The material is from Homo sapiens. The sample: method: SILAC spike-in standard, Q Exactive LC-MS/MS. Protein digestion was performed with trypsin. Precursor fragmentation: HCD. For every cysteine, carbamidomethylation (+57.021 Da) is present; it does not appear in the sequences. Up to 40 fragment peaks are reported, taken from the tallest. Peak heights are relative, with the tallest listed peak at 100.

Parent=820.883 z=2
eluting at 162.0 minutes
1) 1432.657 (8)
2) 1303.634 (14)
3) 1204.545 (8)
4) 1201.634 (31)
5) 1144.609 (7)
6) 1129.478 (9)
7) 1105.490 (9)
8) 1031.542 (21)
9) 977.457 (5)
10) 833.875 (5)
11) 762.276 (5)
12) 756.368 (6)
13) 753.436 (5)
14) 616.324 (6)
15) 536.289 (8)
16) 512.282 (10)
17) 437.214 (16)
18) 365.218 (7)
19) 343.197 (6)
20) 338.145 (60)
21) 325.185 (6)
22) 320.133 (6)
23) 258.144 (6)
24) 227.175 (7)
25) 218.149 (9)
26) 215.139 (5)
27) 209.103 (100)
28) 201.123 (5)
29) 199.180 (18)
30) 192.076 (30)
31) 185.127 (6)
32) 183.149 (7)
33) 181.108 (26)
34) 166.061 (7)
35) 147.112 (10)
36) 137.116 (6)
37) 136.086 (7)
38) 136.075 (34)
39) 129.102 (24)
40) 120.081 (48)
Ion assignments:
147.112  y1+ +K
218.149  y2+ +A
365.218  y3+ +F
512.282  y4+ +F
1105.490  y9+
1204.545  y10+ +V
1303.634  y11+ +V
1432.657  y12+ +Q[Deamidated]
209.103  b2+ +AH
338.145  b3+ +Q[Deamidated]
437.214  b4+ +V
536.289  b5+ +V
1129.478  b10+
129.102  y1-H2O+
201.123  y2-NH3+
320.133  b3-H2O+
181.108  a2+
120.081  Imm-F
136.075  Imm-Y
Match: AHQ[Deamidated]VVEDGYEFFAK [0.99]
Mods: deamidation on Q3
Chemical formula: C76H105N17O24
Monoisotopic mass: 1639.7518 Da
Matched intensity: 67%
Precursor neutral mass: 1639.751 Da